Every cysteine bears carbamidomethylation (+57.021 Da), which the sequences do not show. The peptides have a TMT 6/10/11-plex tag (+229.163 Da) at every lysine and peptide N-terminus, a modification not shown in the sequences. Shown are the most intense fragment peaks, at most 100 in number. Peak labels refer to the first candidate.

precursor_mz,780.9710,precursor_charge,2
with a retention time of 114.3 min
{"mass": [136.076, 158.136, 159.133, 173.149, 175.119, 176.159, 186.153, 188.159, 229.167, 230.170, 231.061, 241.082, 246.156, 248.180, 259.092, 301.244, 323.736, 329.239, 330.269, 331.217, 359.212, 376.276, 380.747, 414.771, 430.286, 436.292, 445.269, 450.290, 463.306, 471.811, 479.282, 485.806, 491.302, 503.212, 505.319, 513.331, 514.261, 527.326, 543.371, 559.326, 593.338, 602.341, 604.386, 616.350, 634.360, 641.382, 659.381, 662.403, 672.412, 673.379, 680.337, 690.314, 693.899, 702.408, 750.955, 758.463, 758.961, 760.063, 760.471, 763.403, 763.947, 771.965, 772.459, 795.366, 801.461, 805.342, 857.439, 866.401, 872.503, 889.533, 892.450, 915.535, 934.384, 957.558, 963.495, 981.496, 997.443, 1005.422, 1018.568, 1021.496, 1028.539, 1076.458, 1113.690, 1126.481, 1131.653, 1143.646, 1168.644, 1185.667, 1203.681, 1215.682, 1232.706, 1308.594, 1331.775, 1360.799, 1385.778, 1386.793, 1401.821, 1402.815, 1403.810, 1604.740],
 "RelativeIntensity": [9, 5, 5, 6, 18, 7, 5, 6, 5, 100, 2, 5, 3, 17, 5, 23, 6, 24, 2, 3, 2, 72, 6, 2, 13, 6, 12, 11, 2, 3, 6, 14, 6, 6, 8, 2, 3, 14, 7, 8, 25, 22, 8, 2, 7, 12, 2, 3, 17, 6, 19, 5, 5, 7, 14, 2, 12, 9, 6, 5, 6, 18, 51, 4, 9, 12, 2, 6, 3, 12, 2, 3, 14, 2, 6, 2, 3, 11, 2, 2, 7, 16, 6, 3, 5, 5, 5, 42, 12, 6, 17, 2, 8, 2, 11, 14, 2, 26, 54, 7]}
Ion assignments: y1 (376.276); y2 (491.302); y3 (604.386); y4^2+ (380.747); y5 (889.533); y5^2+ (445.269); y6 (1018.568); y7 (1131.653); y8 (1232.706); b1 (329.239); b2 (430.286); b3 (543.371); b4 (672.412); b5 (801.461); b6 (957.558); b6^2+ (479.282); b8 (1185.667); b8^2+ (593.338); y5-17 (872.503); y8-17 (1215.682); b8-17 (1168.644); a1 (301.244); parent-18^2+ (771.965); parent-17^2+ (772.459); int(ERLD) (514.261); whole tag (230.170)
Sequences that fit: {"VTLEERLDK": 0.99}
Molecular formula: C63[13C]8H123N15[15N]2O21; Share of listed intensity explained: 46%; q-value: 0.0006; Protein: Complement C3 (C3, P01024); Precursor neutral mass: 1559.927 Da; Order not shown by the fragments: none

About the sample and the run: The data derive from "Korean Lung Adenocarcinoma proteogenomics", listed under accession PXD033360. The sample under study is from Homo sapiens. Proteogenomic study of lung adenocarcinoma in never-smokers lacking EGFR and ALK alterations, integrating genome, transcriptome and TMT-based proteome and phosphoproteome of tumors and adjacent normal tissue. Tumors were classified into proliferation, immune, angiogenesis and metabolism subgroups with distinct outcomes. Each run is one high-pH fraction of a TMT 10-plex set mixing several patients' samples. Cleaved with trypsin. MS2 spectra: HCD, acquired on Q Exactive.